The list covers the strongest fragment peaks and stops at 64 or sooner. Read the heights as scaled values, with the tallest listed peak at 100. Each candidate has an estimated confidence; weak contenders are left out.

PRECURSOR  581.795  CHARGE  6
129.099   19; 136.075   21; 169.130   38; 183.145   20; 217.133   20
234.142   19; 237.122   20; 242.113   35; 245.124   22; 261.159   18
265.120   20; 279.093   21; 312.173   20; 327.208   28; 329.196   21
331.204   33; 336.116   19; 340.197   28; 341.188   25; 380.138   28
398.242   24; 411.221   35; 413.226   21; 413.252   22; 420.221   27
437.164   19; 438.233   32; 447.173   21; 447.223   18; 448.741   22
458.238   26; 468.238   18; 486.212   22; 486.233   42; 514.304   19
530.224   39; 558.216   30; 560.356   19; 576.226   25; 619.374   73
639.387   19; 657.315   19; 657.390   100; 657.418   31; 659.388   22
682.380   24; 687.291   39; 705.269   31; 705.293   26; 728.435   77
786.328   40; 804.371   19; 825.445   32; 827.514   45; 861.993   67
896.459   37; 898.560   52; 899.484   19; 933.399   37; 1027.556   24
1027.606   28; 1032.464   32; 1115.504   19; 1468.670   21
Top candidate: EEGPYEVEVTYDGVPVPGSPFPLEAVAPTKPSK (0.90)
Calculated mass: 3484.7290 Da
Cleavages seen: 9 of 32
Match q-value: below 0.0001
Organism: Homo sapiens
Neutral mass: 3484.726 Da
Fragment ions: 657.390 = y6 | 728.435 = y7 | 827.514 = y8 | 486.233 = internal-PGSPF | 786.328 = b7-H2O | 933.399 = b8 | 242.113 = internal-PGS | 411.221 = internal-PLEA | 331.204 = y3 | 1032.464 = b9 | 438.233 = internal-PVPGS | 705.269 = b6 | 558.216 = b5-H2O | 576.226 = b5 | 398.242 = internal-APTK | 136.075 = Y immonium | 329.196 = y6²⁺ | 437.164 = internal-TYDG | 234.142 = y2 | 639.387 = y6-H2O | 1115.504 = b10-H2O

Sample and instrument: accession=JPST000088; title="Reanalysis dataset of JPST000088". The origin of the sample is Homo sapiens. Protein cleavage by trypsin. The spectra were recorded on TripleTOF 5600.